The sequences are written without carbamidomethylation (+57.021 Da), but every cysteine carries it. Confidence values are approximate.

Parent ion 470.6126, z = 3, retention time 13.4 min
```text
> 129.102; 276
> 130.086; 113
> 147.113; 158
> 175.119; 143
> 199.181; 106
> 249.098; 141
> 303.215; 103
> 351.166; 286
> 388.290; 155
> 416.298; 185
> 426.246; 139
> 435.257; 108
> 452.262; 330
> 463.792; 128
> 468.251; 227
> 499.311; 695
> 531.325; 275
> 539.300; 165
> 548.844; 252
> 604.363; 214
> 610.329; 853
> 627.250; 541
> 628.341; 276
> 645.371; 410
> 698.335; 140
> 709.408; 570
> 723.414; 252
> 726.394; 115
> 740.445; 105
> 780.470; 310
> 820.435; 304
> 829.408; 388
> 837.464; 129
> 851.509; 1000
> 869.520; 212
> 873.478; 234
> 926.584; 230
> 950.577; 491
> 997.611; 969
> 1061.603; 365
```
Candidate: ANQVAAVRPDLKK (high)
Molecular formula: C61H108N20O18 | Explained intensity: 26% | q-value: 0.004 | Observed mass: 1408.816 Da | Specificity: one end was not made by the enzyme | Order not shown by the fragments: A1-Q3, A6-D10, L11-K12
Fragment ions: 129.102: y1-18, 130.086: y1-17, 147.113: y1, 388.290: y3, 463.792: y8^2+, 499.311: y9^2+, 548.844: y10^2+, 604.363: y11-17^2+, 926.584: y8, 997.611: y9

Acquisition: This one is from Polytomella sp. SAG 198.80. Conditions of this sample: strain: SAG 198.80; material: cells; medium: HAP medium with acetate (1 gC/L); time: exponential growth phase. Proteins were proteolysed with trypsin. Instrument = Q Exactive HF.